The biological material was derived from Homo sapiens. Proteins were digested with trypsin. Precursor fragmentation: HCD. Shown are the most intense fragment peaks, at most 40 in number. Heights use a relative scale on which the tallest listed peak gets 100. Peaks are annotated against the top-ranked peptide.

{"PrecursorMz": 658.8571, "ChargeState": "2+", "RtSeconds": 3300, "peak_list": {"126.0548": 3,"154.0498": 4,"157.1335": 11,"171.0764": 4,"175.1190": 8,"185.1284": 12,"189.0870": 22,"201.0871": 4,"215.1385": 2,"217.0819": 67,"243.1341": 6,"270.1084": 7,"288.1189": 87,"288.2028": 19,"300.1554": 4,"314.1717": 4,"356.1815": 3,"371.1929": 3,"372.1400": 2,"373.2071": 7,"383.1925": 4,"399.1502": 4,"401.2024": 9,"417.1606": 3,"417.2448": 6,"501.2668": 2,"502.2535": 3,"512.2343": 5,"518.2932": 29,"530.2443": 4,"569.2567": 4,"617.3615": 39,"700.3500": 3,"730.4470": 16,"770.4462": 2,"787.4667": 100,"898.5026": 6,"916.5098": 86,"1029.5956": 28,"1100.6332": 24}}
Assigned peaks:
- y1, 175.1190
- y2, 288.2028
- y3, 417.2448
- y4, 518.2932
- y5, 617.3615
- y6, 730.4470
- y7, 787.4667
- y8, 916.5098
- y9, 1029.5956
- y10, 1100.6332
- b2, 217.0819
- b3, 288.1189
- b4, 401.2024
- b5, 530.2443
- b7, 700.3500
- y4-NH3, 501.2668
- y7-NH3, 770.4462
- y8-H2O, 898.5026
- b3-H2O, 270.1084
- b4-H2O, 383.1925
- b5-H2O, 512.2343
- b6-H2O, 569.2567
- a2, 189.0870
- a4, 373.2071
- a5, 502.2535
- internal AL-CO, 157.1335
- internal AL, 185.1284
- internal EA, 201.0871
- internal LQ[Deamidated]-CO, 215.1385
- internal LQ[Deamidated], 243.1341
- internal LQ[Deamidated]G, 300.1554
- internal EAL, 314.1717
- internal ALQ[Deamidated]G, 371.1929
Possible peptides:
1) SEALQ[Deamidated]GLVTELR [near certain]
PTMs: deamidation on Q5; Molecular formula: C56H97N15O21; Error: +1.0 ppm; Intensity explained: 97%; Cleavages seen: 10 of 11; Protein match: Rho GTPase-activating protein 22 (ARHGAP22, Q7Z5H3); Order taken from the database: S1-E2